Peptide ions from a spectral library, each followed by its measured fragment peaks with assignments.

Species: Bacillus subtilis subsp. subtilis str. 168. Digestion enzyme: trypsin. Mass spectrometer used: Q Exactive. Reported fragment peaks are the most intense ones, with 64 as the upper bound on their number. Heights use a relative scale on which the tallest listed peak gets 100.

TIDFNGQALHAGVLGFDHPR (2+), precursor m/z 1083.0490
110.072(3) imm. H
120.081(1) imm. F
155.826(1)
175.120(10) y1
177.932(1)
187.144(9) a2
192.069(1)
213.764(1)
215.139(4) b2
272.173(22) y2
330.166(8) b3
391.223(2) y3-H2O
409.231(62) y3
449.237(1) a4
477.235(1) b4
603.309(2) y11²⁺
662.400(1)
671.326(1) y5
728.350(8) y6
729.341(2)
797.388(3)
828.408(1)
829.387(4) b8-H2O
830.363(2) b8-NH3
841.441(8) y7
842.432(3)
918.471(6) y17²⁺
967.464(1) y18-NH3²⁺
975.975(3) y18²⁺
976.484(4) y18²⁺ iso1
980.493(1) y9-NH3
997.522(21) y9
1052.527(2)
1065.524(2)
1068.560(34) y10
1074.038(5) parent-H2O²⁺
1074.551(8) parent-NH3²⁺
1079.512(2) b10-H2O
1097.533(9) b10
1168.563(5) b11
1170.564(2)
1188.583(2) y11-NH3
1205.620(38) y11
1207.600(3) b12-H2O
1318.710(10) y12
1319.696(5)
1389.735(14) y13
1574.818(8) y15
1688.854(3) y16
1756.859(5) b17
1757.847(8)
2148.053(13)
2165.089(100) parent
Confidence: 99%

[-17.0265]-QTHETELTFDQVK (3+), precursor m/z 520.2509
101.072(18) imm. Q
102.056(9) imm. E
103.055(5)
104.053(6)
110.072(23) imm. H
116.071(7)
120.081(100) imm. F
129.066(6)
129.103(14) y1-H2O
130.087(7) y1-NH3
136.076(12)
141.102(5)
143.082(5)
147.113(10) y1
159.113(12)
167.056(6)
173.129(5)
187.108(5)
197.129(5)
198.088(6)
199.072(4)
199.181(6)
201.123(6)
207.111(7)
211.825(4)
214.155(3)
219.150(3)
235.117(7)
240.139(5)
242.151(3)
244.093(4)
248.114(9)
262.651(4)
269.125(5)
299.062(13)
300.062(16)
304.130(4)
317.171(6)
343.673(4)
345.168(7)
350.147(5) b3
359.028(3)
376.174(6)
381.224(11)
391.162(3) internal FDQ
416.038(4)
462.245(5)
479.190(6) b4
489.262(14) y4
576.302(6)
580.241(4) b5
609.336(4)
617.312(5)
636.338(10) y5
676.351(4)
686.340(9)
687.319(11)
687.325(14)
691.258(5)
709.279(10) b6
737.381(5) y6
742.421(5)
777.378(3)
1149.575(6)
Confidence: 99%

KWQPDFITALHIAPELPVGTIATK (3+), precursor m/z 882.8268
110.072(100) imm. H
120.081(8) imm. F
129.102(41) y1-H2O
130.086(6) y1-NH3
136.076(8)
147.059(3)
147.113(8) y1
159.092(17) imm. W
169.134(4)
170.061(3)
173.091(3) internal TA
173.129(5)
187.087(3)
195.113(10)
199.181(4)
204.113(3)
212.140(11)
215.140(3) internal IT
223.156(8) internal LH-CO
224.040(2)
227.101(3) internal PE
227.176(5)
235.108(4)
248.162(6) y2
251.152(7) internal LH
254.151(6) internal PVG
260.141(4)
296.171(7)
298.120(5)
298.156(13) b2-NH3
315.145(10) internal WQ
315.182(4) b2
319.196(8) y3
337.188(6)
340.187(6) internal PEL
398.220(5)
425.226(9) b3-H2O
432.283(7) y4
443.241(15) b3
590.354(5) y6
655.339(4)
670.356(5)
725.903(3) b12²⁺
726.394(4)
758.407(3)
761.410(12) b13²⁺
786.470(27) y8
895.459(7)
899.555(6) y9
931.507(3)
1008.537(3)
1079.581(7)
1080.566(4)
1087.547(4) b9
1102.615(6) y21²⁺
1125.655(66) y11
1127.639(3)
1159.152(4)
1183.640(3)
1196.687(54) y12
1200.639(52) b10
1309.763(15) y13
1337.712(24) b11
2204.241(10) y21
Confidence: 98%